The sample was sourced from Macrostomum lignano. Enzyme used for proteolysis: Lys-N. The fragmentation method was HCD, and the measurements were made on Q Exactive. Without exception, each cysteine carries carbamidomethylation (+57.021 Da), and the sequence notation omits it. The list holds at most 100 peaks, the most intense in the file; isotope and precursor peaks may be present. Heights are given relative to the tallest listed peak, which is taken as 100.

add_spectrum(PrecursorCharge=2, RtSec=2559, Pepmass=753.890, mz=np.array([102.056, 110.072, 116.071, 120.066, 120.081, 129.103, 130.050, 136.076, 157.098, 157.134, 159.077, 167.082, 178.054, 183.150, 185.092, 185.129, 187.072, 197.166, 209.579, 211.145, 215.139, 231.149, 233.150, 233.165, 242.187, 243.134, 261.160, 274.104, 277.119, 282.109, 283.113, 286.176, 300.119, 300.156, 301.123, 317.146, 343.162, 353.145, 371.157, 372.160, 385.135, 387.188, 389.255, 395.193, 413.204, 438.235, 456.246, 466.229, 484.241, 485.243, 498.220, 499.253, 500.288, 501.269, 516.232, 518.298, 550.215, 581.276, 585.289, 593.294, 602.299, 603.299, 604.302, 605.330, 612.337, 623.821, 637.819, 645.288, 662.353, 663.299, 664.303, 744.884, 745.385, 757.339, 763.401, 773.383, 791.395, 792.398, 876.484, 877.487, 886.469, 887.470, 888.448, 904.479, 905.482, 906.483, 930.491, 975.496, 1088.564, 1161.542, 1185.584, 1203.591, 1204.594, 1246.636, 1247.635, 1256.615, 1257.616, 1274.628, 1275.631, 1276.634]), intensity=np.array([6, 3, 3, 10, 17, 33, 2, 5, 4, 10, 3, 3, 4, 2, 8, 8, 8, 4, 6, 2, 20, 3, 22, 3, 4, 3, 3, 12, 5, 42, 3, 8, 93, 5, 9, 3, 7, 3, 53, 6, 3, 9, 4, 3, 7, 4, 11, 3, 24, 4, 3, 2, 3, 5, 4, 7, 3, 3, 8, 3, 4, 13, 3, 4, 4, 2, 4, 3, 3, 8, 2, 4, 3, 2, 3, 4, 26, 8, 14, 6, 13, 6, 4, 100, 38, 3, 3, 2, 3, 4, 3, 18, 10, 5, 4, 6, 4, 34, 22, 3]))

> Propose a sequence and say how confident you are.
KLFESGELPSDALT (prob. 99%)

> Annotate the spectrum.
b8 904.479, internal-PSD 300.119, internal-PSDA 371.157, internal-PSD-H2O 282.109, b8 isotope 905.482, b12 1274.628, b7 791.395, internal-PSDAL 484.241, y2 233.150, b12 isotope 1275.631, y2-H2O 215.139, b11 1203.591, imm(F) 120.081, a8 876.484, b8-H2O 886.469, y6 603.299, internal-ESG 274.104, internal-AL-CO 157.134, y1 120.066, b11 isotope 1204.594, internal-PSD isotope 301.123, internal-SGEL 387.188, internal-PS 185.092, internal-AL 185.129, b7 isotope 792.398, y6-H2O 585.289, internal-GE 187.072, y3-H2O 286.176, internal-LPSD 413.204, b4 518.298, y1-H2O 102.056, b8-H2O isotope 887.470, a8 isotope 877.487, b12-H2O 1256.615, internal-PSDA isotope 372.160, internal-GEL 300.156, internal-FE 277.119, b9 2+ 501.269, a12 1246.636, b3 389.255, b7-H2O 773.383, b2 242.187, internal-PSDAL isotope 485.243, internal-PS-CO 157.098, b12-H2O isotope 1257.616, b12 2+ 637.819, a12 isotope 1247.635, precursor-H2O 2+ 744.884, b11 2+ 602.299, b5 605.330, internal-PS-H2O 167.082, internal-GE-CO 159.077, b8 2nd isotope 906.483, a7 763.401, internal-PSD-H2O isotope 283.113, internal-LF 261.160, b6 662.353, internal-EL 243.134, precursor-H2O 2+ isotope 745.385, b12 2nd isotope 1276.634, y6 isotope 604.302, b10 1088.564, b11-H2O 2+ 593.294, internal-LF-CO 233.165, b11-H2O 1185.584, b4-H2O 500.288, internal-LP-CO 183.150, internal-LP 211.145

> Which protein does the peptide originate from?
Adhesion protein 2 (A0A411ACY6), residues 7341 to 7354; number of other genes with the same peptide: 7.

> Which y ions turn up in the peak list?
y1, y2 and y6.

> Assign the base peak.
m/z 904.479 is identified as b8, representing the first 8 residues (KLFESGEL), charge 1+.